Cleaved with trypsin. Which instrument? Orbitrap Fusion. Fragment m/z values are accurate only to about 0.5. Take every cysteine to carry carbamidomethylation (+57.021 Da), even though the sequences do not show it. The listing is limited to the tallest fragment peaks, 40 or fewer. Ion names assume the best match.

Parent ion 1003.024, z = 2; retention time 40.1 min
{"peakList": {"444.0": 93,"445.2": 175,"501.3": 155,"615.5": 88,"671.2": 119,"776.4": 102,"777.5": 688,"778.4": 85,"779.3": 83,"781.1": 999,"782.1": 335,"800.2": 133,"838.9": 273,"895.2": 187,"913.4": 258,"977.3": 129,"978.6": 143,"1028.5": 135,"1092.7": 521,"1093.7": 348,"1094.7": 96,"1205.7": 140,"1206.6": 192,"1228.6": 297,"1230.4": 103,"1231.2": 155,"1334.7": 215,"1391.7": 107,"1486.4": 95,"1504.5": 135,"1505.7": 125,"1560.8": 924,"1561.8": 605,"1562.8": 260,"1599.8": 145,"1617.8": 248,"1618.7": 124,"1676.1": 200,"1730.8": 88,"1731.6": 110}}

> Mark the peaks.
445.2 is b4, 501.3 is y4, 671.2 is b6, 777.5 is y6, 778.4 is y6 13C, 781.1 is y13^2, 800.2 is b7, 838.9 is y14^2, 895.2 is y15^2, 913.4 is b8, 1028.5 is b9, 1092.7 is y9, 1093.7 is y9 13C, 1205.7 is y10, 1228.6 is b11, 1334.7 is y11, 1391.7 is b12, 1504.5 is b13, 1505.7 is b13 13C, 1560.8 is y13, 1561.8 is y13 13C, 1599.8 is b14-H2O, 1617.8 is b14, 1618.7 is b14 13C, 1676.1 is y14, 1730.8 is b15, 1731.6 is b15 13C

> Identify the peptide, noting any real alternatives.
TDLDPEEIDSIYLLLQK
Confidence: secure
Close rivals: none

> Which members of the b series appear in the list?
b4, b6, b7, b8, b9, b11, b12, b13, b14 and b15.